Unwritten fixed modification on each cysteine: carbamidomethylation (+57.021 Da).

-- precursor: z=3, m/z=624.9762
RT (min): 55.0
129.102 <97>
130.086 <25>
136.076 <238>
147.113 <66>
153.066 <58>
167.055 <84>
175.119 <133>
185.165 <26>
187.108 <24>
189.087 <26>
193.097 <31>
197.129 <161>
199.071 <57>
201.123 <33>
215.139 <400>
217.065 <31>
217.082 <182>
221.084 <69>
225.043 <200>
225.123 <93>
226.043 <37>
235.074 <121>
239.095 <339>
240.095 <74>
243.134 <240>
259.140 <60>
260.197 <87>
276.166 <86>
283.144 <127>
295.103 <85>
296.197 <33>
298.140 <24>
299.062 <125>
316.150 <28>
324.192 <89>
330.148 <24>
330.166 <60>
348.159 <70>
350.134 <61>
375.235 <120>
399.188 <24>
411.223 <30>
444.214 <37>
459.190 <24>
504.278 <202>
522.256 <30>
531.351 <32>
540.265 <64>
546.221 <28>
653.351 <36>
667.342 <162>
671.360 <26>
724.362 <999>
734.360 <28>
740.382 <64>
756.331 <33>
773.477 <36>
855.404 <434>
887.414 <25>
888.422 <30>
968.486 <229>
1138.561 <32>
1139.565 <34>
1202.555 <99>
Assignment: ELVSEISM(+15.99)LMGYEVTR 99%
Calculated mass: 1871.9009 Da
Share of listed intensity explained: 70%
From protein: Uracil phosphoribosyltransferase (upp, A3DIL9)
Protein's organism: Acetivibrio thermocellus
Precursor neutral mass: 1871.907 Da
Assignments: y6 at 724.362 | y7 at 855.404 | a2 at 215.139 | b2 at 243.134 | immonium Y at 136.076 | y8 at 968.486 | y4 at 504.278 | int SE at 217.082 | y5 at 667.342 | y1 at 175.119 | int SM(+15.99) at 235.074 | y3 at 375.235 | y10 at 1202.555 | b2-H2O at 225.123 | b3-H2O at 324.192 | y2 at 276.166 | int ISM(+15.99) at 348.159 | b7-H2O at 740.382 | b5-H2O at 540.265 | int GYE at 350.134 | int SEI at 330.166 | y2-NH3 at 259.140 | int SE-H2O at 199.071 | b6-H2O at 653.351 | y10-CH4SO isotope at 1139.565 | int IS at 201.123 | y10-CH4SO at 1138.561 | int SM(+15.99)-H2O at 217.065 | b4-H2O at 411.223 | int VSE at 316.150 | int SE-CO at 189.087 | b6 at 671.360 | b8-H2O at 887.414 | int ISM(+15.99)-H2O at 330.148 | int VSE-H2O at 298.140 | int VS at 187.108

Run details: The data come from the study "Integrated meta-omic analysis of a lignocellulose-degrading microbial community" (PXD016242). Recorded for this sample: organism: SEM1b microbial consortium (Ruminiclostridium thermocellum, Coprothermobacter proteolyticus, Methanothermobacter thermautotrophicus and others); material: cells from culture; medium: spruce cellulose medium; time: 13 h. Peptides were produced with trypsin as the protease. Instrument = Q Exactive; fragmentation = HCD.